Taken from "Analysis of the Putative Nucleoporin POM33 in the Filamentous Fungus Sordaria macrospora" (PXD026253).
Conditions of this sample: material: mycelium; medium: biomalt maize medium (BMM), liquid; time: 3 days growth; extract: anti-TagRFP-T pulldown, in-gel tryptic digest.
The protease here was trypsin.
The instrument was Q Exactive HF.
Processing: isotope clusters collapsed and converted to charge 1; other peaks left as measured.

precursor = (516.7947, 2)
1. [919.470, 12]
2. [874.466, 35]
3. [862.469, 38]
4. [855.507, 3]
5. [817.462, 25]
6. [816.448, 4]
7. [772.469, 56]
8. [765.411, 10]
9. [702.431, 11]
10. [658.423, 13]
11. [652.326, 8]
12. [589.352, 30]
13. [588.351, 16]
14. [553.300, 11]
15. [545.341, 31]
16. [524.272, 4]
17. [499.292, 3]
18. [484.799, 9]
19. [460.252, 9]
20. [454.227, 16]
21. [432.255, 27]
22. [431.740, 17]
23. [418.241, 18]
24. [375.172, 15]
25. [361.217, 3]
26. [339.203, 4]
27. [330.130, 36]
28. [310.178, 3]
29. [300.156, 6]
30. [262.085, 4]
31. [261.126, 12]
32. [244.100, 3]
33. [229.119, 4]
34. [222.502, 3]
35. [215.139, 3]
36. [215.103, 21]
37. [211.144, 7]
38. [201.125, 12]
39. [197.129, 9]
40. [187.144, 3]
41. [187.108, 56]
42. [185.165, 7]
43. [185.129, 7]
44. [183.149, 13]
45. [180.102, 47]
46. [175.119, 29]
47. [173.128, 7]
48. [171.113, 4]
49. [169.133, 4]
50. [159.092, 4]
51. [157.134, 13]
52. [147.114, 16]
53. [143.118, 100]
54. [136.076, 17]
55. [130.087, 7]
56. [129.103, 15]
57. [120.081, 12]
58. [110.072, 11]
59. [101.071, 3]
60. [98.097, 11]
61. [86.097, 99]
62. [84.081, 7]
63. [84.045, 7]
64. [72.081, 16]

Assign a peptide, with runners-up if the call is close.
IM[Oxidation]NLIASVR
How sure: very strong, 99%

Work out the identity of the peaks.
mz,ion
86.097,immonium L/I
772.469,y7
545.341,y5
175.119,y1
432.255,y4
72.081,immonium V
375.172,b3
658.423,y6
261.126,b2
197.129,b2-CH4SO
460.252,y8^2+
484.799,parent-CH4SO^2+
855.507,y8-CH4SO
361.217,y3

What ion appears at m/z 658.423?
The identity of the m/z 658.423 peak is y6: the last 6 residues (LIASVR), charge 1+.

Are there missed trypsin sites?
The peptide contains none.